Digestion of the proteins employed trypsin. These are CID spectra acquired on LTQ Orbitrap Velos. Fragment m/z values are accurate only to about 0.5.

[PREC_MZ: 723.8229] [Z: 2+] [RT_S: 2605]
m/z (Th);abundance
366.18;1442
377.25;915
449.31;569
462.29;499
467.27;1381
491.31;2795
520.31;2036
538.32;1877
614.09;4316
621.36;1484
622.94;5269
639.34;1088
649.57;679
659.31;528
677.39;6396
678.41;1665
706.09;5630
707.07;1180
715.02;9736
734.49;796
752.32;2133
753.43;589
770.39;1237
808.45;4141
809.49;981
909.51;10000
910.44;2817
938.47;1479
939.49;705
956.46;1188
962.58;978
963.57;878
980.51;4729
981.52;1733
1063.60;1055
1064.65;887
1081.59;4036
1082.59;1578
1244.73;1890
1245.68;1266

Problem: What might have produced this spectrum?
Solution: MAYTATMWNTEK
Match confidence: high, 99%

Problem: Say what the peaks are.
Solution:
377.25  y3+
491.31  y4+
677.39  y5+
808.45  y6+
909.51  y7+
980.51  y8+
1081.59  y9+
1244.73  y10+
622.94  y10++
366.18  b3+
467.27  b4+
538.32  b5+
639.34  b6+
770.39  b7+
956.46  b8+
659.31  y5-H2O+
962.58  y8-H2O+
1063.60  y9-H2O+
614.09  y10-H2O++
649.57  y11-H2O++
449.31  b4-H2O+
520.31  b5-H2O+
621.36  b6-H2O+
752.32  b7-H2O+
938.47  b8-H2O+
715.02  precursor-H2O++
678.41  y5+ M+1
753.43  b7-H2O+ M+1
809.49  y6+ M+1
910.44  y7+ M+1
981.52  y8+ M+1
1064.65  y9-H2O+ M+1
1082.59  y9+ M+1
1245.68  y10+ M+1